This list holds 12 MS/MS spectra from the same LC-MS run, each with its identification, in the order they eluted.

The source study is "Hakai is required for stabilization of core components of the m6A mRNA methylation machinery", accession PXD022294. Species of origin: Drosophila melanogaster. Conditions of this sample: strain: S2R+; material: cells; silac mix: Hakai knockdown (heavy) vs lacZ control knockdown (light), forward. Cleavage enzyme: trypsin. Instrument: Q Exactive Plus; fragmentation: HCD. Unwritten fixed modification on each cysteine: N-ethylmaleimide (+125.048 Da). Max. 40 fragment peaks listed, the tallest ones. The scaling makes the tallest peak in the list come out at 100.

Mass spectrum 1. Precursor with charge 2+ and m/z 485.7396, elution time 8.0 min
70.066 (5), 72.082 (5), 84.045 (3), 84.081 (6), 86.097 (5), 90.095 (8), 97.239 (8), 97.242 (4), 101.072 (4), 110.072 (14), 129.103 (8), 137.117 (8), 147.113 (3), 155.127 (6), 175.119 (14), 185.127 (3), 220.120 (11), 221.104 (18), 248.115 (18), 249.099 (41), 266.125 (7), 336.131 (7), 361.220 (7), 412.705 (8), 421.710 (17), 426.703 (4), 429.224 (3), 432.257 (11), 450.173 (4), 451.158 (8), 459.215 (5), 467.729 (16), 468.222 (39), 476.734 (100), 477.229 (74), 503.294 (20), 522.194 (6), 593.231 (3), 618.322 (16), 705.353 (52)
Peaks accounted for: 175.119 = y(1)+, 361.220 = y(3)+, 432.257 = y(4)+, 503.294 = y(5)+, 618.322 = y(6)+, 705.353 = y(7)+, 421.710 = y(8)++, 266.125 = b(2)+, 412.705 = y(8)-H2O++, 248.115 = b(2)-H2O+, 249.099 = b(2)-NH3+, 336.131 = b(3)-NH3+, 450.173 = b(4)-H2O+, 451.158 = b(4)-NH3+, 522.194 = b(5)-NH3+, 593.231 = b(6)-NH3+, 101.072 = a(1)+, 476.734 = parent-H2O++, 477.229 = parent-NH3++, 72.082 = imm(V), 84.045 = imm(Q-NH3), 110.072 = imm(H)
Interpretation: QHSDAASVR (0.99)
Elemental formula: C38H63N15O15
Theoretical neutral mass: 969.4628 Da
Precursor mass error: +1.9 ppm
Share of listed intensity explained: 73%
Stretches of unproven order: S7-V8

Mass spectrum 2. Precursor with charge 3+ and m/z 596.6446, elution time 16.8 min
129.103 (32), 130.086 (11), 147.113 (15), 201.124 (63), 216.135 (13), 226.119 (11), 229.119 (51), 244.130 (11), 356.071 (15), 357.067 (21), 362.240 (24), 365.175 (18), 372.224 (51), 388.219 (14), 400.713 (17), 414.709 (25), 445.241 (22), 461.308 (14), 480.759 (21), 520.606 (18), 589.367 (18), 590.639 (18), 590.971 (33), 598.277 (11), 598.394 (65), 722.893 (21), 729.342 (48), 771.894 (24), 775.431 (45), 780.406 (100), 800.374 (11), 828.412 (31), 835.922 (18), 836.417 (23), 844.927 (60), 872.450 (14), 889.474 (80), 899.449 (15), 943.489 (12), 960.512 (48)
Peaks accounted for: 147.113 = y(1)+, 362.240 = y(3)+, 461.308 = y(4)+, 589.367 = y(5)+, 775.431 = y(7)+, 388.219 = y(7)++, 889.474 = y(8)+, 445.241 = y(8)++, 960.512 = y(9)+, 480.759 = y(9)++, 722.893 = y(13)++, 780.406 = y(14)++, 520.606 = y(14)+++, 844.927 = y(15)++, 229.119 = b(2)+, 729.342 = b(6)+, 365.175 = b(6)++, 828.412 = b(7)+, 414.709 = b(7)++, 899.449 = b(8)+, 129.103 = y(1)-H2O+, 130.086 = y(1)-NH3+, 872.450 = y(8)-NH3+, 943.489 = y(9)-NH3+, 771.894 = y(14)-NH3++, 835.922 = y(15)-H2O++, 836.417 = y(15)-NH3++, 201.124 = a(2)+, 590.639 = parent-H2O+++, 590.971 = parent-NH3+++, 216.135 = internal SK, 244.130 = internal DK
Interpretation: VEDKEQVANGEQVSKK (0.99)
Elemental formula: C74H126N22O29
Theoretical neutral mass: 1786.9061 Da
Precursor mass error: +3.3 ppm
Share of listed intensity explained: 83%
Source protein: Aspartate--tRNA ligase, cytoplasmic (AspRS, Q9XYM1)
Species: Drosophila melanogaster
Stretches of unproven order: K4-Q6, G10-E11, S14-K15

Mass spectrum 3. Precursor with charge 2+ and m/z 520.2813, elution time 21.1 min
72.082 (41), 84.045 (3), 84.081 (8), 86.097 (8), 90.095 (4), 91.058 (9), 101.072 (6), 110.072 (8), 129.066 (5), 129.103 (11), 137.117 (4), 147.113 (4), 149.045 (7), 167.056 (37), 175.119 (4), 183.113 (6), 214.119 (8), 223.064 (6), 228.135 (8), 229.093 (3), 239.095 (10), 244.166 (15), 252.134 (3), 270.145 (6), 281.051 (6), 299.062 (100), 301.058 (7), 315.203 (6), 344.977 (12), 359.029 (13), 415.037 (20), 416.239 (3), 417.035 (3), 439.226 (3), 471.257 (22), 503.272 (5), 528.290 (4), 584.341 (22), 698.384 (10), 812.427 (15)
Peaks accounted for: 147.113 = y(1)+, 244.166 = y(2)+, 315.203 = y(3)+, 584.341 = y(6)+, 698.384 = y(7)+, 812.427 = y(8)+, 129.066 = b(2)+, 228.135 = b(3)+, 129.103 = y(1)-H2O+, 101.072 = a(2)+, 252.134 = internal PTA-H2O, 270.145 = internal PTA, 72.082 = imm(V), 84.081 = imm(K-NH3)
Interpretation: GAVNNPTAAPK (0.99)
Elemental formula: C44H74N14O15
Theoretical neutral mass: 1038.5458 Da
Precursor mass error: +2.2 ppm
Share of listed intensity explained: 34%
Source protein: LD35087p (Acbp8, Q9VWD5)
Species: Drosophila melanogaster
Stretches of unproven order: G1-A2, P6-A8

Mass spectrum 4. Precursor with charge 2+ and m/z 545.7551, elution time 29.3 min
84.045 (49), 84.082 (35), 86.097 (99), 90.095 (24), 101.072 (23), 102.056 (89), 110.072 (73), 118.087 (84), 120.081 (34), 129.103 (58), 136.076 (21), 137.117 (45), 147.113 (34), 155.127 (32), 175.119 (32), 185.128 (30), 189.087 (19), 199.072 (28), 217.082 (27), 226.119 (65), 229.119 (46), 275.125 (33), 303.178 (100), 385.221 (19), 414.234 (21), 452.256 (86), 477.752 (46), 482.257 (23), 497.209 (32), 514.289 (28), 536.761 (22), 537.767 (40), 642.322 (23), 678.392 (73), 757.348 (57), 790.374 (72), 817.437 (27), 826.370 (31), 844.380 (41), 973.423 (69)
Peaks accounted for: 118.087 = y(1)+, 385.221 = b(3)+, 642.322 = b(5)+, 757.348 = b(6)+, 844.380 = b(7)+, 973.423 = b(8)+, 229.119 = y(2)-H2O+, 826.370 = b(7)-H2O+, 84.045 = imm(E-H2O), 86.097 = imm(L/I), 101.072 = imm(Q), 102.056 = imm(E)
Interpretation: RLDEQDSEV (0.99)
Elemental formula: C43H71N13O20
Theoretical neutral mass: 1089.4938 Da
Precursor mass error: +1.7 ppm
Share of listed intensity explained: 35%
Source protein: MIP04667p (CG18249-RA, C1C578)
Species: Drosophila melanogaster
Stretches of unproven order: R1-D3, E4-Q5

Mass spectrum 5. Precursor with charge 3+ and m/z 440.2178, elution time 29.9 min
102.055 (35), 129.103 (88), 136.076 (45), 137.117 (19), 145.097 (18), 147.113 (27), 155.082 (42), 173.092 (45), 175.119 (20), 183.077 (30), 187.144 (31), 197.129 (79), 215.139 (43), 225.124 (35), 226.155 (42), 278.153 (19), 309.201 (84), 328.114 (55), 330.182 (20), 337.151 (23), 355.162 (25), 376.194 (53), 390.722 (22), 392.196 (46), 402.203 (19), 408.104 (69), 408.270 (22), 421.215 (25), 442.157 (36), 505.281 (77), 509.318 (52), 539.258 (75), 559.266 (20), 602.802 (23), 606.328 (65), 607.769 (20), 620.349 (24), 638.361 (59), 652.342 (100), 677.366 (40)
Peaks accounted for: 175.119 = y(1)+, 376.194 = y(3)+, 539.258 = y(4)+, 652.342 = y(5)+, 390.722 = y(6)++, 602.802 = y(10)++, 402.203 = y(10)+++, 442.157 = b(4)+, 328.114 = internal PDD, 136.076 = imm(Y)
Interpretation: NPDDPKLYSNR (0.99)
Elemental formula: C56H87N17O20
Theoretical neutral mass: 1317.6313 Da
Precursor mass error: +0.2 ppm
Share of listed intensity explained: 27%
Source protein: Stress-induced-phosphoprotein 1 (Stip1, Q9VPN5)
Species: Drosophila melanogaster
Stretches of unproven order: P2-D4, S9-N10

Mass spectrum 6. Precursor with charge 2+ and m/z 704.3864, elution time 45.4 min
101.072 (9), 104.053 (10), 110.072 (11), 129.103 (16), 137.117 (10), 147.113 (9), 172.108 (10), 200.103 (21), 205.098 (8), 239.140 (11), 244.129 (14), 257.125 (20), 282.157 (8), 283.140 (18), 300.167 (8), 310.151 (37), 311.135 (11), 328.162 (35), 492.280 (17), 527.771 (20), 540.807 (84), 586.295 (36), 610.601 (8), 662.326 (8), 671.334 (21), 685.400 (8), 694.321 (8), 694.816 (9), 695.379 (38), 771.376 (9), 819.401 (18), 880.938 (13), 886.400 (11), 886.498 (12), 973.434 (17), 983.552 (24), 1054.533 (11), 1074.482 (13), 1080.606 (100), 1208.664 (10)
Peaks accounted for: 147.113 = y(1)+, 886.498 = y(9)+, 983.552 = y(10)+, 492.280 = y(10)++, 1080.606 = y(11)+, 540.807 = y(11)++, 1208.664 = y(13)+, 200.103 = b(2)+, 257.125 = b(3)+, 328.162 = b(4)+, 129.103 = y(1)-H2O+, 244.129 = y(2)-NH3+, 310.151 = b(4)-H2O+, 311.135 = b(4)-NH3+, 101.072 = a(1)+, 172.108 = a(2)+, 300.167 = a(4)+, 695.379 = parent-H2O++
Interpretation: QAGAPPPTAATLANK (0.90)
Elemental formula: C61H102N18O20
Theoretical neutral mass: 1406.7518 Da
Precursor mass error: +4.6 ppm
Share of listed intensity explained: 62%
Source protein: SD09427p (U4-U6-60K, Q9VVI0)
Species: Drosophila melanogaster
Stretches of unproven order: Q1-A2, P7-N14

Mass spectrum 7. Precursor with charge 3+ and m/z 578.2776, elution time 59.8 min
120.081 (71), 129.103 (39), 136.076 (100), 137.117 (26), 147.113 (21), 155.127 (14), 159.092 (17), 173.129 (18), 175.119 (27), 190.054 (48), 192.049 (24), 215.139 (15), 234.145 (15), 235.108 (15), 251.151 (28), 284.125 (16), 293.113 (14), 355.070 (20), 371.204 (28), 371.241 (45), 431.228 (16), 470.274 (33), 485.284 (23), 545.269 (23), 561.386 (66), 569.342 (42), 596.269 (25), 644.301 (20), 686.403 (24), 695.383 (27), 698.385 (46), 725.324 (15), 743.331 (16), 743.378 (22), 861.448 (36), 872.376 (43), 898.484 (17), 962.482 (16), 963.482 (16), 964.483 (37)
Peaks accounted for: 147.113 = y(1)+, 234.145 = y(2)+, 371.204 = y(3)+, 470.274 = y(4)+, 569.342 = y(5)+, 698.385 = y(6)+, 861.448 = y(7)+, 431.228 = y(7)++, 251.151 = b(2)+, 596.269 = b(5)+, 743.331 = b(6)+, 872.376 = b(7)+, 129.103 = y(1)-H2O+, 725.324 = b(6)-H2O+, 293.113 = internal EY, 120.081 = imm(F), 136.076 = imm(Y)
Interpretation: LHDETFEYEVVHSK (0.99)
Elemental formula: C78H113N19O26
Theoretical neutral mass: 1731.8104 Da
Precursor mass error: +0.3 ppm
Share of listed intensity explained: 51%
Stretches of unproven order: L1-H2, D3-T5

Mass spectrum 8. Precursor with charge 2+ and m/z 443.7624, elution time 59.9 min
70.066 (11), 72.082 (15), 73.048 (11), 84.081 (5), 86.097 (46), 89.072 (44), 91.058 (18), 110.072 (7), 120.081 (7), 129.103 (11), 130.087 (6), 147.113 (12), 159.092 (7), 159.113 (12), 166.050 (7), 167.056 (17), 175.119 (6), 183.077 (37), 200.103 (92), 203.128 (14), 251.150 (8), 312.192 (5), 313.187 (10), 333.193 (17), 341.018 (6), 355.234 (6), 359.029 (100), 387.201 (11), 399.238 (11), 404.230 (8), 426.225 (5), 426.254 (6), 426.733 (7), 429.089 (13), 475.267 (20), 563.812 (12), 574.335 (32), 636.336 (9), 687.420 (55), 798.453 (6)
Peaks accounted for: 147.113 = y(1)+, 333.193 = y(2)+, 404.230 = y(3)+, 475.267 = y(4)+, 574.335 = y(5)+, 687.420 = y(6)+, 200.103 = b(2)+, 313.187 = b(3)+, 129.103 = y(1)-H2O+, 130.087 = y(1)-NH3+, 387.201 = y(3)-NH3+, 798.453 = y(7)-NH3+, 183.077 = b(2)-NH3+, 355.234 = internal IVAA, 72.082 = imm(V), 84.081 = imm(K-NH3), 86.097 = imm(L/I), 159.092 = imm(W)
Interpretation: AQIVAAWK (0.99)
Elemental formula: C42H67N11O10
Theoretical neutral mass: 885.5072 Da
Precursor mass error: +3.4 ppm
Share of listed intensity explained: 54%
Source protein: Drebrin-like protein (Abp1, Q9VU84)
Species: Drosophila melanogaster
Stretches of unproven order: A1-Q2

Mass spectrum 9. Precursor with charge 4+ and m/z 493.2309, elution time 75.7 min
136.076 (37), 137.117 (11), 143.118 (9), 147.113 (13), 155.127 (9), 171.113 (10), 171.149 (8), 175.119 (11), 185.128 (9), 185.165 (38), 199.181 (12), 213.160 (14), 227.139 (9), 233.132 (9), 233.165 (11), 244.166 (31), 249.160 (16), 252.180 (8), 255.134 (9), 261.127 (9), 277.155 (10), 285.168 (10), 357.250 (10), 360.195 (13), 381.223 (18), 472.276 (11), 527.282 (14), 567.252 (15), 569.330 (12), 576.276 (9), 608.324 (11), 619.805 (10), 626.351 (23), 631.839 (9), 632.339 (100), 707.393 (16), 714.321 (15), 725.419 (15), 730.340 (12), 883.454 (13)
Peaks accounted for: 147.113 = y(1)+, 244.166 = y(2)+, 357.250 = y(3)+, 472.276 = y(4)+, 569.330 = y(5)+, 285.168 = y(5)++, 619.805 = y(11)++, 576.276 = y(14)+++, 227.139 = y(2)-NH3+
Interpretation: NECFLSHKDDSPDLPK (0.90)
Elemental formula: C85H128N22O30S
Theoretical neutral mass: 1968.8887 Da
Precursor mass error: +2.9 ppm
Share of listed intensity explained: 18%
Source protein: Albumin (ALB, P02769)
Species: Bos taurus
Stretches of unproven order: N1-E2, C3-L5, S6-S11

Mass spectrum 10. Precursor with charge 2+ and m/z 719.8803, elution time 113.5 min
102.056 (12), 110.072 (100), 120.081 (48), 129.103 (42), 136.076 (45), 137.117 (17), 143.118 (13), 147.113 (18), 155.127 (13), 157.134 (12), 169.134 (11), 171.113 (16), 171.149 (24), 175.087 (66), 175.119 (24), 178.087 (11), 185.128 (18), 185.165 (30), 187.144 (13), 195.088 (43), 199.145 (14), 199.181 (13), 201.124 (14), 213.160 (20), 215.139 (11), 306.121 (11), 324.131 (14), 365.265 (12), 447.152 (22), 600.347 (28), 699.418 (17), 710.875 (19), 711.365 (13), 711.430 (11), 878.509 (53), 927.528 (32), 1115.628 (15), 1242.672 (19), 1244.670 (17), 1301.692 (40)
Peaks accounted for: 175.119 = y(1)+, 1115.628 = y(8)+, 1244.670 = y(9)+, 1301.692 = y(10)+, 195.088 = b(2)+, 324.131 = b(3)+, 306.121 = b(3)-H2O+, 710.875 = parent-H2O++, 711.365 = parent-NH3++, 102.056 = imm(E), 110.072 = imm(H), 120.081 = imm(F), 136.076 = imm(Y)
Interpretation: HGEQYLLIYFR (0.99)
Elemental formula: C69H99N17O17
Theoretical neutral mass: 1437.7405 Da
Precursor mass error: +3.9 ppm
Share of listed intensity explained: 41%
Source protein: Uncharacterized protein, isoform C (Dmel\CG9784, M9PHS8)
Species: Drosophila melanogaster
Stretches of unproven order: Q4-F10

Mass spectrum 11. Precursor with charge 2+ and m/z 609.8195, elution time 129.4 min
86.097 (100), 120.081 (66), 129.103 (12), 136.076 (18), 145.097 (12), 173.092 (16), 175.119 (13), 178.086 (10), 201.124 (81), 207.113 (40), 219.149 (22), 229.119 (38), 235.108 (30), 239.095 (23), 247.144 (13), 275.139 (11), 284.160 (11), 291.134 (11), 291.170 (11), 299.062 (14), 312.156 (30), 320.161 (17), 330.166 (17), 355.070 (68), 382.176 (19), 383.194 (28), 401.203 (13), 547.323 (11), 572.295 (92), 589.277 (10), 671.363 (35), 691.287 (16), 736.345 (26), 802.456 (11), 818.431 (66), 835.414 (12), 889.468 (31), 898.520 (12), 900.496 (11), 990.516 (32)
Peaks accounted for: 175.119 = y(1)+, 572.295 = y(4)+, 671.363 = y(5)+, 818.431 = y(6)+, 889.468 = y(7)+, 990.516 = y(8)+, 229.119 = b(2)+, 330.166 = b(3)+, 401.203 = b(4)+, 312.156 = b(3)-H2O+, 383.194 = b(4)-H2O+, 201.124 = a(2)+, 145.097 = internal TA-CO, 173.092 = internal TA, 219.149 = internal FV-CO, 247.144 = internal FV, 320.161 = internal TAF, 86.097 = imm(L/I), 120.081 = imm(F)
Interpretation: DITAFVPNWR (0.99)
Elemental formula: C57H83N15O15
Theoretical neutral mass: 1217.6193 Da
Precursor mass error: +4.2 ppm
Share of listed intensity explained: 65%
Source protein: LD08718p (Regnase-1, Q8T0D9)
Species: Drosophila melanogaster
Stretches of unproven order: D1-I2, P7-W9

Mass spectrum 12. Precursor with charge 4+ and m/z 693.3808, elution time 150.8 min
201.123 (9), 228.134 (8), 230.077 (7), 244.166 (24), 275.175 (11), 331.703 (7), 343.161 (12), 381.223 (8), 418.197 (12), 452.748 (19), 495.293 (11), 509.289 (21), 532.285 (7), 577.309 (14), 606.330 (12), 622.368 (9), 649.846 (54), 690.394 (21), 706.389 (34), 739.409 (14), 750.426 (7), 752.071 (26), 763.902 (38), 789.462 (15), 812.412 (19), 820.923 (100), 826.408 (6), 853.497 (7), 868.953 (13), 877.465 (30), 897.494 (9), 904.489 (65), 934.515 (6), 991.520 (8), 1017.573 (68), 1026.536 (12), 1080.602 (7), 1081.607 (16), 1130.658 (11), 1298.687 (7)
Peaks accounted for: 244.166 = y(2)+, 381.223 = y(3)+, 509.289 = y(4)+, 622.368 = y(5)+, 750.426 = y(6)+, 897.494 = y(7)+, 1026.536 = y(8)+, 606.330 = y(10)++, 1298.687 = y(11)+, 649.846 = y(11)++, 706.389 = y(12)++, 763.902 = y(13)++, 820.923 = y(14)++, 877.465 = y(15)++, 991.520 = y(17)++, 577.309 = b(6)+, 690.394 = b(7)+, 789.462 = b(8)+, 904.489 = b(9)+, 452.748 = b(9)++, 1017.573 = b(10)+, 1130.658 = b(11)+, 812.412 = y(14)-NH3++, 868.953 = y(15)-NH3++, 201.123 = internal IS, 228.134 = internal LN, 230.077 = internal ND, 343.161 = internal LND
Interpretation: GPVSHVIVDILNDISGKEFQIQHPK (0.99)
Elemental formula: C125H200N34O37
Theoretical neutral mass: 2769.4814 Da
Precursor mass error: +4.6 ppm
Share of listed intensity explained: 83%
Source protein: Small ribosomal subunit protein mS39 (Ptcd3, A1Z9A8)
Species: Drosophila melanogaster
Stretches of unproven order: G1-V6, G16-K17, P24-K25